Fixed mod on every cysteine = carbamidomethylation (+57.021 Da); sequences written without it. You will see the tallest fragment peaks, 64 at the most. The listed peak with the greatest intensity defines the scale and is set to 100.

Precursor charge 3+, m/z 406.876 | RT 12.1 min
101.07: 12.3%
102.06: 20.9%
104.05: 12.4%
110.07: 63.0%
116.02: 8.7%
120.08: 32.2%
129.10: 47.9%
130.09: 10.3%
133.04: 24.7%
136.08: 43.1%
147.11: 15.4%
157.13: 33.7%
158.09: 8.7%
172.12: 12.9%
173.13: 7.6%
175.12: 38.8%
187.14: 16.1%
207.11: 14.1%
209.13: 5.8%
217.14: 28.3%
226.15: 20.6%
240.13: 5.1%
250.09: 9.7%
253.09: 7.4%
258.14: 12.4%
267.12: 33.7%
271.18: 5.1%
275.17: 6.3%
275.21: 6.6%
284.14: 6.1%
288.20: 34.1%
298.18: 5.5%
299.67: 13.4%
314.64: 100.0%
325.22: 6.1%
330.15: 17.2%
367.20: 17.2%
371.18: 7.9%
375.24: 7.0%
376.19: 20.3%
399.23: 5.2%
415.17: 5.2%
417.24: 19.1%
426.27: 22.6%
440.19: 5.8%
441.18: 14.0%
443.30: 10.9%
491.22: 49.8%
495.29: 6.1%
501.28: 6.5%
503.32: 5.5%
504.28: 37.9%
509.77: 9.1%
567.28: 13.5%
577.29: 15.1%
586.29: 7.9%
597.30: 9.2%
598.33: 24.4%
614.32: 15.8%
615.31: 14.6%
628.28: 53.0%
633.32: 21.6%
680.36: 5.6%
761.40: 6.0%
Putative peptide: KPTVCESEIR (99%)
Molecular formula: C50H87N15O18S
Bonds covered: 7 of 9
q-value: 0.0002
Protein match: Striated muscle preferentially expressed protein kinase (SPEG, Q15772)
Location: 1688-1697
Measured neutral mass: 1217.606 Da
Order not fixed by the main ion series: K1-P2, T3-V4
Peak annotations: 102.06 Imm-E, 133.04 Imm-C(cam), 158.09 y1-NH3, 175.12 y1, 209.13 y3++, 226.15 b2, 271.18 y2-NH3, 288.20 y2, 298.18 int PTV, 399.23 y3-H2O, 417.24 y3, 426.27 b4, 504.28 y4, 615.31 y5-H2O, 633.32 y5

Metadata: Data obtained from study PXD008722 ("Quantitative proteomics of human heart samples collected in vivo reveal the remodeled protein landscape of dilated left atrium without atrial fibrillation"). Organism: Homo sapiens. Enzyme: trypsin. Spectra from Q Exactive, fragmentation method HCD.